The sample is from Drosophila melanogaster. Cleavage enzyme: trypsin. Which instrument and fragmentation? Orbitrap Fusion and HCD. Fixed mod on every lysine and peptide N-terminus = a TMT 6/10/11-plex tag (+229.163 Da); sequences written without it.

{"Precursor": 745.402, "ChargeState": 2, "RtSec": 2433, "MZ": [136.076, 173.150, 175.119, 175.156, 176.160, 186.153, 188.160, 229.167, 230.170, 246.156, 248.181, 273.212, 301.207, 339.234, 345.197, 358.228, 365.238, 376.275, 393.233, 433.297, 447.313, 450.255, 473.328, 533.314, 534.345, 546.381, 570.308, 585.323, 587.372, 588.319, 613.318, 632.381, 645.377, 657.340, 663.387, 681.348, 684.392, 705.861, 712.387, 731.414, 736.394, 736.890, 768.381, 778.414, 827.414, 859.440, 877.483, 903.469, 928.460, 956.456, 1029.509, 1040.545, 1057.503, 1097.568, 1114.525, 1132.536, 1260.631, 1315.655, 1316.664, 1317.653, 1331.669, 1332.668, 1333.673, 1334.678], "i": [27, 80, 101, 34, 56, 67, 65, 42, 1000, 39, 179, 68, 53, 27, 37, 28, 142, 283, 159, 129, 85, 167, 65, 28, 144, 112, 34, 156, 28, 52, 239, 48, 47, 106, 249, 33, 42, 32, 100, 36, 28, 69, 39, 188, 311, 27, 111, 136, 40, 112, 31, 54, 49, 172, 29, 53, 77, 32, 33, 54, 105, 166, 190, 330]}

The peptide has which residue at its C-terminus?
Lysine [K].

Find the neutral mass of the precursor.
1488.789 Da, obtained as 2 × (m/z − 1.00728).

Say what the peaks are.
immonium Y = 136.076 | tag ion = 230.170 | a1 = 365.238 | y1 = 376.275 | b1 = 393.233 | y2 = 433.297 | b2 = 450.255 | y3 = 534.345 | a3 = 585.323 | b3 = 613.318 | y4-18 = 645.377 | y4 = 663.387 | a4 = 684.392 | b4 = 712.387 | precursor-18^2+ = 736.394 | precursor-17^2+ = 736.890 | y5 = 778.414 | b5 = 827.414 | y6 = 877.483 | a6 = 928.460 | b6 = 956.456 | a7 = 1029.509 | y7 = 1040.545 | b7 = 1057.503 | y8 = 1097.568 | b8 = 1114.525

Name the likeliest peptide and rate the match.
YGYVDETGK
Conf.: almost certain, 99%

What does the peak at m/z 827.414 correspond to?
The identity of the m/z 827.414 peak is b5: the first 5 residues (YGYVD), charge 1+.

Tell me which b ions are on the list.
b1, b2, b3, b4, b5, b6, b7 and b8.

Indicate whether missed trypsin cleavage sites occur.
Missed cleavages: none.